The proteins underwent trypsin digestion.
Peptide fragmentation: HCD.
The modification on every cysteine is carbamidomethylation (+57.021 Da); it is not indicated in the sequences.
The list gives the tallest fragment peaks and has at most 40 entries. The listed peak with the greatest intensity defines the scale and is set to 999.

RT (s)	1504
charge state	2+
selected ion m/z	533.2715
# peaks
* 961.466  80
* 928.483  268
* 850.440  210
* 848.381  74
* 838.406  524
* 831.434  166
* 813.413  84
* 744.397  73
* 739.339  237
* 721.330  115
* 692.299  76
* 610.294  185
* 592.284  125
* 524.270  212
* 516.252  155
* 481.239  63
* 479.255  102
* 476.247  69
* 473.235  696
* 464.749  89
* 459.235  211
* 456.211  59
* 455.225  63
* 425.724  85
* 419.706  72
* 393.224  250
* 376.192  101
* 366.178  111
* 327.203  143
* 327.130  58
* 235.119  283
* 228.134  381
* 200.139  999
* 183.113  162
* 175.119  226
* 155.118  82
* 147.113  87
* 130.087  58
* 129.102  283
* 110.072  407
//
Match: NLVEHPNDK [0.99]
Elemental formula: C45H72N14O16 | Theoretical neutral mass: 1064.5251 Da | Cleavages seen: 6 of 8 | Observed mass: 1064.528 Da
Fragment assignments:
m/z 200.139: a2
m/z 473.235: y4
m/z 838.406: y7
m/z 110.072: imm H
m/z 228.134: b2
m/z 129.102: y1-H2O
m/z 235.119: int(HP)
m/z 739.339: y6
m/z 524.270: parent-H2O^2
m/z 610.294: y5
m/z 327.203: b3
m/z 592.284: y5-H2O
m/z 721.330: y6-H2O
m/z 366.178: int(VEH)
m/z 147.113: y1
m/z 419.706: y7^2
m/z 476.247: y8^2
m/z 455.225: y4-H2O
m/z 456.211: y4-NH3
m/z 327.130: int(PND)
m/z 130.087: y1-NH3